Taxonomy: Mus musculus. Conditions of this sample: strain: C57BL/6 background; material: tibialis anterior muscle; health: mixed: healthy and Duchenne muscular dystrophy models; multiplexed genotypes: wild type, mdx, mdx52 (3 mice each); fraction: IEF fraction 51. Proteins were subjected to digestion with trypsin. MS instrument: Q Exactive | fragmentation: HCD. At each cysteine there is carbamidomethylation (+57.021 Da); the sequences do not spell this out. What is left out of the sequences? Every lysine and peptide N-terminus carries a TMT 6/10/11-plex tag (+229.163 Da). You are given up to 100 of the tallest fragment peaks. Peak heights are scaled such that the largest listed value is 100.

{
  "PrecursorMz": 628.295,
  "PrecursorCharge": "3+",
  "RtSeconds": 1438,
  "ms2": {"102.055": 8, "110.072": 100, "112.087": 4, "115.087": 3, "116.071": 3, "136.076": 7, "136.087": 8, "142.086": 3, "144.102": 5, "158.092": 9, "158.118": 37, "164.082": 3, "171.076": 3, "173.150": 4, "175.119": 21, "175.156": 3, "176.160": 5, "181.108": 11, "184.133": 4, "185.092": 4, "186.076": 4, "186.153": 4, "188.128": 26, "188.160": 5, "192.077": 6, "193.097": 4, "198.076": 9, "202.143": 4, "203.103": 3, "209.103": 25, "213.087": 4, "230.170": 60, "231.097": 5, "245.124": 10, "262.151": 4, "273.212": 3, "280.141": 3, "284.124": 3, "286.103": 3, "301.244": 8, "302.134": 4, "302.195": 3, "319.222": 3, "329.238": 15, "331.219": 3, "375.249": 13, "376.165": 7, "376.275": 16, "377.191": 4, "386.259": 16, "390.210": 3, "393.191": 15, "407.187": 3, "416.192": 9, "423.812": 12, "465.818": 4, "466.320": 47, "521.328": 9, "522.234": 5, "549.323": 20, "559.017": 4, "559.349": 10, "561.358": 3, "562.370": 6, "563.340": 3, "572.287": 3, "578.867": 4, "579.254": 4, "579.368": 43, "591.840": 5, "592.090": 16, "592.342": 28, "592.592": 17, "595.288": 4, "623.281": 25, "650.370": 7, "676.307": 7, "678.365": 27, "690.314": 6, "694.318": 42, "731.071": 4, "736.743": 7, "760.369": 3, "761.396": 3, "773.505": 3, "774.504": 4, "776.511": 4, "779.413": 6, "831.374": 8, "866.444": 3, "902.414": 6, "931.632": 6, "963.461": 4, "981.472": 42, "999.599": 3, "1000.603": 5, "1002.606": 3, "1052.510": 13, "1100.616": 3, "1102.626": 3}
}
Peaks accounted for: 175.119 = y1 +R; 262.151 = y2 +S; 393.191 = y3 +M; 522.234 = y4 +E; 623.281 = y5 +T; 694.318 = y6 +A; 831.374 = y7 +H; 416.192 = y7++; 902.414 = y8 +A; 329.238 = b1 +V; 386.259 = b2 +G; 549.323 = b3 +Y; 678.365 = b4 +E; 779.413 = b5 +T; 866.444 = b6 +S; 981.472 = b7 +D; 1052.510 = b8 +A; 595.288 = b9++ +H; 158.092 = y1-NH3; 245.124 = y2-NH3; 376.165 = y3-NH3; 676.307 = y6-H2O; 407.187 = y7-H2O++; 761.396 = b5-H2O; 963.461 = b7-H2O; 301.244 = a1; 521.328 = a3; 650.370 = a4; 181.108 = AH-CO internal; 203.103 = ET-CO internal; 209.103 = AH internal; 213.087 = ET-H2O internal; 231.097 = ET internal; 280.141 = AHA internal; 284.124 = ATE-H2O internal; 302.134 = ATE internal; 102.055 = E immonium; 110.072 = H immonium; 112.087 = R-NH3 immonium; 136.076 = Y immonium; 230.170 = whole tag
Assignment: VGYETSDAHATEMSR (90%)
Cleavages seen: 14 of 14; Protein match: Xin actin-binding repeat-containing protein 2 (Xirp2, Q4U4S6); Precursor neutral mass: 1881.863 Da; Stretches of unproven order: none